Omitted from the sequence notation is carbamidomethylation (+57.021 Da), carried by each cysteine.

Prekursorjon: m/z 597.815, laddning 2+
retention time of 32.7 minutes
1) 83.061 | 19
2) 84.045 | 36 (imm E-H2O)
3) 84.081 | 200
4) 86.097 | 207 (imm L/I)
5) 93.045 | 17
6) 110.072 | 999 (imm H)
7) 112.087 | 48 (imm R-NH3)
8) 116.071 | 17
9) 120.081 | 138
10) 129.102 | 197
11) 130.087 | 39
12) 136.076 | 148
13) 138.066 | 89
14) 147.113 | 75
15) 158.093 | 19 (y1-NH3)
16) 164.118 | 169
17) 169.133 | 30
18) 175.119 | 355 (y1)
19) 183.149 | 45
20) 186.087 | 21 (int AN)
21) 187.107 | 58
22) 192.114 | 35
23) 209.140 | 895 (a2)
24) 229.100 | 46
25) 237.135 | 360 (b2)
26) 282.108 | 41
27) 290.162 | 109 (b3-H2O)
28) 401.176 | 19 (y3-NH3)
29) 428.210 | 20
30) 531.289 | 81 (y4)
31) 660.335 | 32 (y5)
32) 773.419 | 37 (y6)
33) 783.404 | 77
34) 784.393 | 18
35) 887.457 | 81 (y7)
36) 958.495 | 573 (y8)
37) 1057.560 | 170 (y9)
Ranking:
* HVANLEIQDR: almost certain, 99%
Mods: none
Monoisotopic mass: 1193.6153 Da
Bonds covered: 7 of 9
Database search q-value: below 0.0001
Order not shown by the fragments: I7-D9

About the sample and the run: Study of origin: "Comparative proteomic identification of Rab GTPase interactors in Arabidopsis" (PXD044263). Species of origin: Arabidopsis thaliana. Experimental condition: strain: Col-0; material: roots; treatment: naphthyl acetic acid; dose: 5 µM; time: 3 days after treatment (17 days growth); medium: 0.3x Murashige and Skoog, 1% sucrose, liquid; extract: anti-GFP co-immunoprecipitation of crosslinked microsomes. Protease: trypsin. Instrument: Q Exactive.